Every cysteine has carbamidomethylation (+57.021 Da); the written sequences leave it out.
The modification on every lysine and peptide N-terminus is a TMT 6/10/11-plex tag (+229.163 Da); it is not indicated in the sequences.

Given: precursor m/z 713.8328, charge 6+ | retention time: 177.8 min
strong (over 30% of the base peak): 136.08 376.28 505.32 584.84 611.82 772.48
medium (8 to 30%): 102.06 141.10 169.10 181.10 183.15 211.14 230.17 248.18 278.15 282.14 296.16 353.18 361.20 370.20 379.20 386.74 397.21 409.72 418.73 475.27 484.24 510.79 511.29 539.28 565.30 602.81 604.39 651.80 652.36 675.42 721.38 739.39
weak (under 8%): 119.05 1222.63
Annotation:
m/z 376.28: y1 +K
m/z 505.32: y2 +E
m/z 604.39: y3 +V
m/z 675.42: y4 +A
m/z 772.48: y5 +P
m/z 386.74: y5++
m/z 584.84: y9++
m/z 539.28: b3 +GHD
m/z 652.36: b4 +L
m/z 739.39: b5 +S
m/z 370.20: b5++
m/z 418.73: b6++ +P
m/z 475.27: b7++ +L
m/z 510.79: b8++ +A
m/z 1222.63: b10 +SD
m/z 611.82: b10++
m/z 721.38: b5-H2O
m/z 361.20: b5-H2O++
m/z 409.72: b6-H2O++
m/z 602.81: b10-H2O++
m/z 141.10: int. PA-CO
m/z 169.10: int. PA
m/z 183.15: int. PL-CO
m/z 211.14: int. PL
m/z 278.15: int. PPT-H2O
m/z 296.16: int. PPT
m/z 397.21: int. PPTT
m/z 484.24: int. PLASD
m/z 565.30: int. PPTTPA
m/z 102.06: imm E
m/z 136.08: imm Y
m/z 230.17: whole tag
m/z 511.29: b8++ isotope
Candidates, best first:
1. GHDLSPLASDILTNTS(ph)GS(ph)M(ox)DEGDDYLPPTTPAVEK (very weak)
2. GHDLSPLASDILT(ph)NTS(ph)GSM(ox)DEGDDYLPPTTPAVEK (very weak)
3. GHDLSPLASDILT(ph)NTSGS(ph)M(ox)DEGDDYLPPTTPAVEK (very weak)
4. GHDLSPLASDILTNT(ph)SGS(ph)M(ox)DEGDDYLPPTTPAVEK (very weak)
The fragments leave the site open.

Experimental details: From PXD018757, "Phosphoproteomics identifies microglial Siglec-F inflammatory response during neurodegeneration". Biological source: Mus musculus. The sample: method: TMT labelled, phosphopeptide enrichment, LC-MS/MS. Cleaved with trypsin. Fragmentation was done with HCD.